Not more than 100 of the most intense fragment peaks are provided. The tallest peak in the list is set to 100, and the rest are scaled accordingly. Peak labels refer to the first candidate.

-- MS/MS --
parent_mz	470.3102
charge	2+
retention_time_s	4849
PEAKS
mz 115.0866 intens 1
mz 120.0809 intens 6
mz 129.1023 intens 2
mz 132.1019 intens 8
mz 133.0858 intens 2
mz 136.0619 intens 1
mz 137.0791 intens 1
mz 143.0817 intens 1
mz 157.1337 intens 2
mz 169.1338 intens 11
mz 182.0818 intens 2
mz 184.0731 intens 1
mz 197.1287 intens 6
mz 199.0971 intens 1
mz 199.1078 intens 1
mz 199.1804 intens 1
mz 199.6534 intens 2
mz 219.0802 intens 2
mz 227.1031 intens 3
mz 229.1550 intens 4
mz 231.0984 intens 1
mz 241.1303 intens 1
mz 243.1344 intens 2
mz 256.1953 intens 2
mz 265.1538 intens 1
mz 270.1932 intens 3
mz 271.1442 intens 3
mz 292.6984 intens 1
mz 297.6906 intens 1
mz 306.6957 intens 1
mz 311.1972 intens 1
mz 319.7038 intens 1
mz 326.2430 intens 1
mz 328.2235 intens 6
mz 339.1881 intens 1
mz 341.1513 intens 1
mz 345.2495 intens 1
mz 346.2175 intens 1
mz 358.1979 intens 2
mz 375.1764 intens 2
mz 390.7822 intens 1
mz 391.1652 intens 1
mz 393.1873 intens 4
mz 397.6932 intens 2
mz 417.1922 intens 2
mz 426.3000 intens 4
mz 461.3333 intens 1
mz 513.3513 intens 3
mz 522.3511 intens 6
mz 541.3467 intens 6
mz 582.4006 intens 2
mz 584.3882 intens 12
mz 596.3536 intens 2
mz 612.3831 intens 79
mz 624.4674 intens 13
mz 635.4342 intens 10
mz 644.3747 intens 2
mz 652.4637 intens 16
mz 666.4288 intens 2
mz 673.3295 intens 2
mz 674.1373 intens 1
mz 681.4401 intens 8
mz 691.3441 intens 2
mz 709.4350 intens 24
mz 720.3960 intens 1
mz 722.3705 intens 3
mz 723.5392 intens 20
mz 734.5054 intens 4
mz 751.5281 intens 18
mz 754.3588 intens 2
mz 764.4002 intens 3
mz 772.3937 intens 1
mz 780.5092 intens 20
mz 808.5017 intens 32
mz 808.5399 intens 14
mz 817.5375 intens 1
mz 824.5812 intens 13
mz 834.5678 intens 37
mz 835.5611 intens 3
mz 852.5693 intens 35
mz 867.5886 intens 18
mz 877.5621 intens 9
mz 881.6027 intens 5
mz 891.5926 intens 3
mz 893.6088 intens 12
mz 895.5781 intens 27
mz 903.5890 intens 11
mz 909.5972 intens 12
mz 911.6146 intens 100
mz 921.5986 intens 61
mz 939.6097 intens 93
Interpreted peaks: 132.1019 [y1 +L] | 541.3467 [b5] | 612.3831 [b6 +A] | 306.6957 [b6(2+)] | 709.4350 [b7 +P] | 808.5017 [b8 +V] | 297.6906 [b6-18(2+)] | 346.2175 [b7-18(2+)] | 513.3513 [a5] | 584.3882 [a6] | 681.4401 [a7] | 780.5092 [a8]
Sequence: KKRAGAPVL, 40%
Neutral mass: 938.606 Da

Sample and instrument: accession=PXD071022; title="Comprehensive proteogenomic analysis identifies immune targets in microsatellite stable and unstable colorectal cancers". Sample: Homo sapiens. Experimental condition: material: primary tumor tissue (colon); clinical group: colorectal adenocarcinoma; extract: HLA class I peptides (W6/32 immunoprecipitation). Sample preparation did not include digestion with a protease. Spectrometer: Orbitrap Ascend.